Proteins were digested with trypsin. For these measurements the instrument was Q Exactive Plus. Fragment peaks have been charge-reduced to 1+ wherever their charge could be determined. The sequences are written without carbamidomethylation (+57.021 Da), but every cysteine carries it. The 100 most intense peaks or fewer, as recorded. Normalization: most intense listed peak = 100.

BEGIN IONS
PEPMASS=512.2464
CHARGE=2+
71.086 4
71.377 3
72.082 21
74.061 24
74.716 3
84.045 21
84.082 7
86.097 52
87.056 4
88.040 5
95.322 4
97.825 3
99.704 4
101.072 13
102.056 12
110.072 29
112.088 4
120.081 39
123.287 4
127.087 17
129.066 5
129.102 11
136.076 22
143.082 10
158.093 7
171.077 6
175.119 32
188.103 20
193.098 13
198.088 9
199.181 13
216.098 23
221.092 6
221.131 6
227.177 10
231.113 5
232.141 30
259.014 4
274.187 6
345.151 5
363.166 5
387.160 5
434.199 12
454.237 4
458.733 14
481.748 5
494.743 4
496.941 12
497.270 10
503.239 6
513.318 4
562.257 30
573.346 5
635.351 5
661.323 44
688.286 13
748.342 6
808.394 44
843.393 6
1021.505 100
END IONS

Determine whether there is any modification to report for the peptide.
The answer is no.

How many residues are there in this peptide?
9 residues in total.

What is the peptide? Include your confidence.
NTFVQSDGR (very strong, 99%)

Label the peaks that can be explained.
72.082: immonium V; 74.061: immonium T; 84.045: immonium Q-NH3; 87.056: a1; 88.040: immonium D; 101.072: immonium Q; 112.088: immonium R-NH3; 120.081: immonium F; 158.093: y1-NH3; 175.119: y1; 188.103: a2; 198.088: b2-H2O; 216.098: b2; 232.141: y2; 363.166: b3; 434.199: y4; 503.239: prec-H2O 2+; 562.257: y5; 661.323: y6; 808.394: y7

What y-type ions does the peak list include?
y1, y2, y4, y5, y6 and y7.

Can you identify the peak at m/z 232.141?
m/z: 232.141 | Ion: y2 | Description: the last 2 residues (GR), charge 1+

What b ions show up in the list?
b2 and b3.

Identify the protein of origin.
Alginate biosynthesis protein AlgA (GNQ48_19230, A0A231IDW1), residues 310 to 318; the same sequence is also encoded elsewhere (other genes: 9).